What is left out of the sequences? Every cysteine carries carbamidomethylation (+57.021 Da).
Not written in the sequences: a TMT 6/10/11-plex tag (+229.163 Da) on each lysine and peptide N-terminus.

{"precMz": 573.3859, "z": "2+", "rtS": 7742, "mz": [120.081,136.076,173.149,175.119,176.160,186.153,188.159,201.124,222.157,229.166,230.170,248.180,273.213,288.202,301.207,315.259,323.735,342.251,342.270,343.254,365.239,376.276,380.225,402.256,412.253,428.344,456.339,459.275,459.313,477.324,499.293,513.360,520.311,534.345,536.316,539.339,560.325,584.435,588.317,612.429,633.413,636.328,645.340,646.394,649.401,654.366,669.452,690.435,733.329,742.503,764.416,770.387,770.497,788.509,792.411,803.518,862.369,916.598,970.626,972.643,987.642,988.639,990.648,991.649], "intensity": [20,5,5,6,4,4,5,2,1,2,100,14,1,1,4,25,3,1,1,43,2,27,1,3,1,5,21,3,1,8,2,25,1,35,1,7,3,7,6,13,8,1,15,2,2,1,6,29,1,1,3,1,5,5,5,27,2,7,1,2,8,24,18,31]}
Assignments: y1 (376.276), y2 (477.324), y3 (534.345), y4 (633.413), y5 (690.435), y6 (803.518), b1 (343.254), b2 (456.339), b3 (513.360), b4 (612.429), b5 (669.452), b6 (770.497), y2-H2O (459.313), a1 (315.259), a2 (428.344), a4 (584.435), a6 (742.503), tag ion (230.170)
Call: LLGVGTK
Certainty: 85%
Could also be: LIGVGTK (10%)
Chemical formula: C47[13C]8H98N10[15N]2O13
Calculated monoisotopic mass: 1144.7585 Da
Precursor error: -1.1 ppm
Matched intensity: 62%
Bonds covered: 6 of 6
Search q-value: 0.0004
Observed mass: 1144.757 Da
Order not shown by the fragments: none

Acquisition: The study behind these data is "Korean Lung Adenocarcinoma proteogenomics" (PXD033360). Species of origin: Homo sapiens. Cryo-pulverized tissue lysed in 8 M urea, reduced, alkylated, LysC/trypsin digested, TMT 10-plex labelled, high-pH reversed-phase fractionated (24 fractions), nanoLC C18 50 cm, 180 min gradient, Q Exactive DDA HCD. Sample details: material: lung tissue; clinical group: never-smoker lung adenocarcinoma without EGFR or ALK alteration; extract: tryptic peptides, high-pH reversed-phase fraction, global proteome; fraction: 5. Proteins were subjected to digestion with trypsin. The measurements used Q Exactive as the mass spectrometer and HCD for fragmentation.